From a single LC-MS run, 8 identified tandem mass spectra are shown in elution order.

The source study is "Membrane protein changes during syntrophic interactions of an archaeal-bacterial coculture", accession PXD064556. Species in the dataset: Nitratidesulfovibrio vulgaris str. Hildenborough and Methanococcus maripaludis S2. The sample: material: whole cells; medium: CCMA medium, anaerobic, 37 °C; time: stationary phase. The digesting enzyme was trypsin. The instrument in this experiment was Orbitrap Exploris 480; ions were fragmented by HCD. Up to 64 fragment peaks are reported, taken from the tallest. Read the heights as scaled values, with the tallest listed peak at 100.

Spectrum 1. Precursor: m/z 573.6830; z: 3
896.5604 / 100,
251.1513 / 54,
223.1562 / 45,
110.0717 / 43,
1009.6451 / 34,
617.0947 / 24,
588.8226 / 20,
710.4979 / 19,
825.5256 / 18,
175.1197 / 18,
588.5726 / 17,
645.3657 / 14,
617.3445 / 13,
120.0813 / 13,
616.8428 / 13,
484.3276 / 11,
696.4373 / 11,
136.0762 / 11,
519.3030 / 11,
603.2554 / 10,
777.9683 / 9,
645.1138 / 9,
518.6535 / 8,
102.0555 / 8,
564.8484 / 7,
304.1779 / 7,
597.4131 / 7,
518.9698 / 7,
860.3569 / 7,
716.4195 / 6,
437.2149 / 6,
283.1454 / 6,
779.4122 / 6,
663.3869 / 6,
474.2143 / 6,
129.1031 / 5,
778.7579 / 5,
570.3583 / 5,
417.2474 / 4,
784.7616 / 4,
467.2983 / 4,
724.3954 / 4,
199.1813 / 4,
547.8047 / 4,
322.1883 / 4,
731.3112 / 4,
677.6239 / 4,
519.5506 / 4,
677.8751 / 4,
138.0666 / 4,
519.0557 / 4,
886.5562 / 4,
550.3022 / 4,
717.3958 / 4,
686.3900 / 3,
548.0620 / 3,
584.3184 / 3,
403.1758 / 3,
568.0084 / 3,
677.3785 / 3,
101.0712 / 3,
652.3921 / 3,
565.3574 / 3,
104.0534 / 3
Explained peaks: y1 +R 175.1197, y7 886.5562, y9 2+ +PR 570.3583, b5 677.3785, b6 2+ +R 417.2474, b10 2+ 652.3921, b11 2+ +Q 716.4195, y11-NH3 2+ 696.4373, y12-NH3 2+ 777.9683, a2 283.1454, precursor-NH3 3+ 568.0084, Q immonium 101.0712, F immonium 120.0813, Y immonium 136.0762
Suggested sequence: FYLRPRPFLIQLR - 0.90
Further peaks fit a co-eluting peptide: HLADLLPLVR (2+), giving b2 251.1513, b3 322.1883, b4 437.2149, y4 484.3276, b5 550.3022, y5 597.4131, b6 663.3869, y6 710.4979, y7 825.5256, y8 896.5604, y9 1009.6451

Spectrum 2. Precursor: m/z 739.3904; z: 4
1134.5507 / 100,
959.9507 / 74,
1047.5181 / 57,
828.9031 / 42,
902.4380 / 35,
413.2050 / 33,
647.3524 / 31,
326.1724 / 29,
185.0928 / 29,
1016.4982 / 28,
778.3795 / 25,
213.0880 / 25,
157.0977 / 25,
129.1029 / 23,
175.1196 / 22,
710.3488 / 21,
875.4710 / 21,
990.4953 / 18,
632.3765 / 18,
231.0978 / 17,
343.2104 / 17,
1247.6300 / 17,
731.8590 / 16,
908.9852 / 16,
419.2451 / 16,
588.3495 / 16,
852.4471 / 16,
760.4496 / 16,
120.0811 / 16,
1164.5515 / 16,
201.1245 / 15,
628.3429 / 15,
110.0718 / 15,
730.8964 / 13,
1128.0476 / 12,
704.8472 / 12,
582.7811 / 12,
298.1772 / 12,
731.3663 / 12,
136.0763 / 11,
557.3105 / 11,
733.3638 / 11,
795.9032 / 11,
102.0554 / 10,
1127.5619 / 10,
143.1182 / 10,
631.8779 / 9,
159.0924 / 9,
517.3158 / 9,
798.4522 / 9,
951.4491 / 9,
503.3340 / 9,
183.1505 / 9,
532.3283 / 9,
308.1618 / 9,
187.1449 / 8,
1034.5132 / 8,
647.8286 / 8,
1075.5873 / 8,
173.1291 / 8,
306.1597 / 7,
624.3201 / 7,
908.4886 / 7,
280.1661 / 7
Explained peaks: y1 +R 175.1196, y5 517.3158, y6 +A 588.3495, y24 3+ 852.4471, b9 1047.5181, b13 2+ 731.3663, b19 2+ 1034.5132, b21 2+ +EG 1127.5619, E immonium 102.0554, H immonium 110.0718, F immonium 120.0811, Y immonium 136.0763
Suggested sequence: ALQSYHFLSTELAHVQGGQEGIAATLGR - 0.90

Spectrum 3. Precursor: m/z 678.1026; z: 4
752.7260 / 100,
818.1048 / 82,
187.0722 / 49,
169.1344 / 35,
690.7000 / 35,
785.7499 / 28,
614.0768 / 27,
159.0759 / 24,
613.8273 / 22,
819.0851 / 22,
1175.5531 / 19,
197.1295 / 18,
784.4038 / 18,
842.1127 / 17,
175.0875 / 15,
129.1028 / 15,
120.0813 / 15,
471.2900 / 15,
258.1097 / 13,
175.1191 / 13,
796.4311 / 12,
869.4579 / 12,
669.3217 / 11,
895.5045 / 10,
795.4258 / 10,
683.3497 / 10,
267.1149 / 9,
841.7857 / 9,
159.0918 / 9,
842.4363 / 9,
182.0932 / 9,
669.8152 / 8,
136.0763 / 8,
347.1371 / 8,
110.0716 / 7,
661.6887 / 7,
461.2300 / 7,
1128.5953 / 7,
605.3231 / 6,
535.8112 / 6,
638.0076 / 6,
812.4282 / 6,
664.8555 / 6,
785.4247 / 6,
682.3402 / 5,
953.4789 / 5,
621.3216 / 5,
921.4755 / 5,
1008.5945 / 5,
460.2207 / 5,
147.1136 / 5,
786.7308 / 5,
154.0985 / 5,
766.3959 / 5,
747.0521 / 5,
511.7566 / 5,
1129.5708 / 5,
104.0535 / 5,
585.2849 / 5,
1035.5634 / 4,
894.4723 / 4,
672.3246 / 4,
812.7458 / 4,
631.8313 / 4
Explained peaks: y1 +R 175.1191, y7 2+ 471.2900, y8 2+ +E 535.8112, y10 2+ +EE 664.8555, y16 3+ 638.0076, y17 3+ +A 661.6887, y18 3+ +S 690.7000, y19 2+ +W 1128.5953, y19 3+ 752.7260, y20 3+ +V 785.7499, y21 3+ +P 818.1048, y21 4+ 613.8273, y22 3+ +A 841.7857, b2 +DA 187.0722, b3 +A 258.1097, y14-H2O 2+ 869.4579, b14-H2O 2+ 682.3402, a2 159.0759, int(PV-CO) 169.1344, int(PV) 197.1295, W immonium 159.0918, y21 4+ isotope 614.0768, y22 3+ isotope 842.1127
Suggested sequence: DAAPVWSAVGVGRDEEEPLWTIRR - 0.90

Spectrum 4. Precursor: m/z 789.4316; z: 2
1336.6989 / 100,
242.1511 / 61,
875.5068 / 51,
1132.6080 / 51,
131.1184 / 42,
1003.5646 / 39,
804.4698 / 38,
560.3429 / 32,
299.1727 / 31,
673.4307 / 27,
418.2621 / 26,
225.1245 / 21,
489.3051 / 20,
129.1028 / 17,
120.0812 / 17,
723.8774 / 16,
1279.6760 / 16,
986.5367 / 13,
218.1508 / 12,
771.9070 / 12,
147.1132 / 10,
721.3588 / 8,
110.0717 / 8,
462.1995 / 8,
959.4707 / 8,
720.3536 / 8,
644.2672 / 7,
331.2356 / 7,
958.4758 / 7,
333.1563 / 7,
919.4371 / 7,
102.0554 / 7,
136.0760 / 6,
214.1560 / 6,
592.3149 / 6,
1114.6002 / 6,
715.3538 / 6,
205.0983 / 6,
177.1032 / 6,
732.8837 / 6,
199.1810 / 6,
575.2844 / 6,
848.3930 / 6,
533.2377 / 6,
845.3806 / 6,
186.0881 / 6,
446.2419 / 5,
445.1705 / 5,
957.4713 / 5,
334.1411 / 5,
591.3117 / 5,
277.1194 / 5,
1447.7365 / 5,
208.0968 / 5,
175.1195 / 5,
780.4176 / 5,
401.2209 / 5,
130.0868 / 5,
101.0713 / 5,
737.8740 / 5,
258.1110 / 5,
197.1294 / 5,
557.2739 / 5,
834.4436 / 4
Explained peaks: y1 +K 147.1132, y2 +A 218.1508, y3 +L 331.2356, y5 +AS 489.3051, y6 +A 560.3429, y7 +L 673.4307, y8 +M 804.4698, y9 +A 875.5068, y10 +Q 1003.5646, y11 +E 1132.6080, y12 +F 1279.6760, y13 +G 1336.6989, y14 2+ +Q 732.8837, b2 +LQ 242.1511, b3 +G 299.1727, b4 +F 446.2419, b5 +E 575.2844, y1-H2O 129.1028, y1-NH3 130.0868, y10-NH3 986.5367, y11-H2O 1114.6002, y14-NH3 1447.7365, y14-H2O 2+ 723.8774, b2-NH3 225.1245, b5-H2O 557.2739, a2 214.1560, precursor-H2O 2+ 780.4176, int(GF-CO) 177.1032, int(QG) 186.0881, int(GF) 205.0983, int(EQ) 258.1110, int(FE) 277.1194, int(QGF) 333.1563, int(GFE) 334.1411, int(QGFE) 462.1995, Q immonium 101.0713, E immonium 102.0554, F immonium 120.0812
Suggested sequence: LQGFEQAMLAASLAK - 0.90

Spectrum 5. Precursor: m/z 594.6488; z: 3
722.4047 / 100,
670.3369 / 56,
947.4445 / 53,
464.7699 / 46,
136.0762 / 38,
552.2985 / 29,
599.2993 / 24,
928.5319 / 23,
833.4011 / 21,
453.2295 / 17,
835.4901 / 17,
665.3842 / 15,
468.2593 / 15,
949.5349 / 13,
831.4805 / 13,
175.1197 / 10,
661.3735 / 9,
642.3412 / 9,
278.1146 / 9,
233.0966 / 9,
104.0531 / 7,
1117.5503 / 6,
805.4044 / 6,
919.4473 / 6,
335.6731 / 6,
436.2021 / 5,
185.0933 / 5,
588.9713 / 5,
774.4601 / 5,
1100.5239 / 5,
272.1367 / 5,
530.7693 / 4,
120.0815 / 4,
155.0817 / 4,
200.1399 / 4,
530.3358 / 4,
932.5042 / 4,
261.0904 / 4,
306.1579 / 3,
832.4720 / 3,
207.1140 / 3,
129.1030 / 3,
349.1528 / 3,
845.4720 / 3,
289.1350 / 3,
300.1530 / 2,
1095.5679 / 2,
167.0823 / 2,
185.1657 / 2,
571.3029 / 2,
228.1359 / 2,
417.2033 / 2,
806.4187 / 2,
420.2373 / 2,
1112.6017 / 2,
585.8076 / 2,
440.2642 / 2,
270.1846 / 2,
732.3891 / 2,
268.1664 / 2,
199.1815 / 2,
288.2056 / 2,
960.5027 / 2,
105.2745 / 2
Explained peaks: y1 +R 175.1197, y2 +M 306.1579, y3 +F 453.2295, y4 +V 552.2985, y5 +L 665.3842, y6 +G 722.4047, y7 +I 835.4901, y8 +N 949.5349, y9 +Y 1112.6017, b2 +RD 272.1367, b4 +PV 468.2593, b5 +M 599.2993, b5 2+ 300.1530, b6 +A 670.3369, b6 2+ 335.6731, b7 +Y 833.4011, b7 2+ 417.2033, b8 +N 947.4445, b9 2+ +I 530.7693, b10 +G 1117.5503, y2-NH3 289.1350, y3-NH3 436.2021, y8-NH3 932.5042, y9-NH3 1095.5679, b10-NH3 1100.5239, a4 440.2642, a5 571.3029, a6 642.3412, a7 805.4044, a8 919.4473, precursor-NH3 3+ 588.9713, int(NI-CO) 200.1399, int(NI) 228.1359, int(GLV) 270.1846, int(YN) 278.1146, int(AYN) 349.1528, M immonium 104.0531, F immonium 120.0815, Y immonium 136.0762
Suggested sequence: RDPVMAYNIGLVFMR - 0.99
Further peaks fit a co-eluting peptide: EMPGLMELIR (2+), giving b2 261.0904, y2 288.2056, y4 530.3358, y5 661.3735, y6 774.4601, y7 831.4805, y8 928.5319

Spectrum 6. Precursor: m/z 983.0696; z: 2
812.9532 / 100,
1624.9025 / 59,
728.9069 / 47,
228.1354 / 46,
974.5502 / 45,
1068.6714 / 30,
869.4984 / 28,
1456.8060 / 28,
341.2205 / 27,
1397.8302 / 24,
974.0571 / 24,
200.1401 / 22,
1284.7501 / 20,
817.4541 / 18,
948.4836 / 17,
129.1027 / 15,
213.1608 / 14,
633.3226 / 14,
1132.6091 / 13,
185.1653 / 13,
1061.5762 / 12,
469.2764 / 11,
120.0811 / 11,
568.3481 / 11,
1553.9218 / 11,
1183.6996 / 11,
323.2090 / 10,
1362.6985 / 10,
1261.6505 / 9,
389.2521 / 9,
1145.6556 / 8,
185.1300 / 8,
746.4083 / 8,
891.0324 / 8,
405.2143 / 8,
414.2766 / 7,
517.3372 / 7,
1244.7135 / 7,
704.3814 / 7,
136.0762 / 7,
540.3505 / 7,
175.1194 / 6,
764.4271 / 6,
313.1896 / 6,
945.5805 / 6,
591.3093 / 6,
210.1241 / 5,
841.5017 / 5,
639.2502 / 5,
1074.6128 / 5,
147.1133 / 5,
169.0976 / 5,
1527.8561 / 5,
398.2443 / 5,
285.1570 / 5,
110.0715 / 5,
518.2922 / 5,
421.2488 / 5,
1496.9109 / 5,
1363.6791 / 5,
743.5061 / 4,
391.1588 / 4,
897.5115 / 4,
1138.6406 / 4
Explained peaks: y1 +R 175.1194, y3 +TL 389.2521, y5 +SD 591.3093, y8 +KLL 945.5805, y9 +E 1074.6128, y10 +A 1145.6556, y11 +V 1244.7135, y13 +PD 1456.8060, y13 2+ 728.9069, y14 +A 1527.8561, y14 2+ 764.4271, y15 +P 1624.9025, y15 2+ 812.9532, y16 2+ +I 869.4984, b2 +QV 228.1354, b3 +I 341.2205, b2-H2O 210.1241, b3-H2O 323.2090, b4-NH3 421.2488, a2 200.1401, precursor-H2O 2+ 974.0571, precursor-NH3 2+ 974.5502, int(PA) 169.0976, int(VI-CO) 185.1653, int(VI) 213.1608
Suggested sequence: QVIPAPDVAEKLLSDTLR - 0.90

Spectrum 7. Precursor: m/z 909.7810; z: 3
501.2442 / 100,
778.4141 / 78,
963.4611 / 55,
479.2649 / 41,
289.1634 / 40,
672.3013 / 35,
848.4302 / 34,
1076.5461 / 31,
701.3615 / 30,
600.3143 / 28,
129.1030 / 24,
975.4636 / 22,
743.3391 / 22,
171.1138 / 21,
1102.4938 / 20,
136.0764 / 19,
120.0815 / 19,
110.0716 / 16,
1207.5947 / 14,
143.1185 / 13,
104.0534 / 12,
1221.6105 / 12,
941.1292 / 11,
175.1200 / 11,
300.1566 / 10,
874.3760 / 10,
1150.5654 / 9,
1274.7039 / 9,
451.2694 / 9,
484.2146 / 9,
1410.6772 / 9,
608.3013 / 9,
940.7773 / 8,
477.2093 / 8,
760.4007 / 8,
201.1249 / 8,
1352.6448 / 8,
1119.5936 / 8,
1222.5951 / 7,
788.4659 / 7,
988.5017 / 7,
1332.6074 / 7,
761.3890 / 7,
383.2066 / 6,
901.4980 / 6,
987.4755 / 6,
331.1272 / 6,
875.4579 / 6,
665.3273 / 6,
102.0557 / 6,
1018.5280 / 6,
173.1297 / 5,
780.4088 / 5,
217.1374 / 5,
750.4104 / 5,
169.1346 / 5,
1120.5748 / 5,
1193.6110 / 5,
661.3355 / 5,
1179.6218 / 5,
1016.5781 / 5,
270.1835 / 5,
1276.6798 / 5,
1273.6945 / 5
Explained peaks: y1 +R 175.1200, y2 +N 289.1634, y4 +PD 501.2442, y5 +V 600.3143, y6 +T 701.3615, y7 +F 848.4302, y8 +D 963.4611, y9 +I 1076.5461, y10 +M 1207.5947, y17 2+ 975.4636, b2 +AV 171.1138, b3 +E 300.1566, b7 608.3013, b8 +G 665.3273, b9 +L 778.4141, b12 +PPF 1119.5936, y4-NH3 484.2146, b9-H2O 760.4007, a2 143.1185, int(TV-CO) 173.1297, int(TV) 201.1249, int(TND) 331.1272, int(PGPGGL) 479.2649, int(PPFTND) 672.3013, E immonium 102.0557, M immonium 104.0534, F immonium 120.0815
Suggested sequence: AVEPGPGGLPPFTNDAMIDFTVPDNR - 0.99

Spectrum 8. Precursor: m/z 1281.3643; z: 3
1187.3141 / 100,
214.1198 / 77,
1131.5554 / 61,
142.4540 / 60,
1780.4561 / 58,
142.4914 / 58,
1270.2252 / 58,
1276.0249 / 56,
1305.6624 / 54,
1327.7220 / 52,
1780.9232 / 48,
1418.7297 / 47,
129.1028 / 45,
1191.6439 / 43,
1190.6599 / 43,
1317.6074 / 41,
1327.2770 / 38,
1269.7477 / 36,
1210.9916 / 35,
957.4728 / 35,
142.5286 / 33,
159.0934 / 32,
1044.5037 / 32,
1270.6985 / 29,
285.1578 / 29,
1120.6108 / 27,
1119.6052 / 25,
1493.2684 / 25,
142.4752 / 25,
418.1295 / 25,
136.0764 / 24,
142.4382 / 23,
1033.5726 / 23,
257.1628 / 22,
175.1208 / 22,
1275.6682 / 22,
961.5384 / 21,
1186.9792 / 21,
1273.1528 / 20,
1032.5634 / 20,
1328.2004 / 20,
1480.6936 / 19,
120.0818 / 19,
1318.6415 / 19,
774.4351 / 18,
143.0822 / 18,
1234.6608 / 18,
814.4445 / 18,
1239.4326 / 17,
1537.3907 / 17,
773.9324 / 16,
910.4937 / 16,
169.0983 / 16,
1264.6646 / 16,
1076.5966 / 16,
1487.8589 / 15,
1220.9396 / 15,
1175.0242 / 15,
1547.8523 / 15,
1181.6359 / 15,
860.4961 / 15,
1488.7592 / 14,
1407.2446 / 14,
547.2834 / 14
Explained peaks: y1 +R 175.1208, y5 547.2834, y8 +SIL 860.4961, y9 +T 961.5384, y10 +A 1032.5634, y11 +S 1119.6052, y12 +A 1190.6599, y13 +D 1305.6624, y14 +L 1418.7297, y15 2+ +K 773.9324, b2 +AA 143.0822, b3 +A 214.1198, b4 +A 285.1578, b15-NH3 1547.8523, b15-NH3 2+ 774.4351, a4 257.1628, precursor-NH3 3+ 1275.6682, F immonium 120.0818, y10 isotope 1033.5726, y11 isotope 1120.6108
Suggested sequence: AAAAPMEEVIVLRNVQFALNSAKLDASATSILTEAAR - 0.90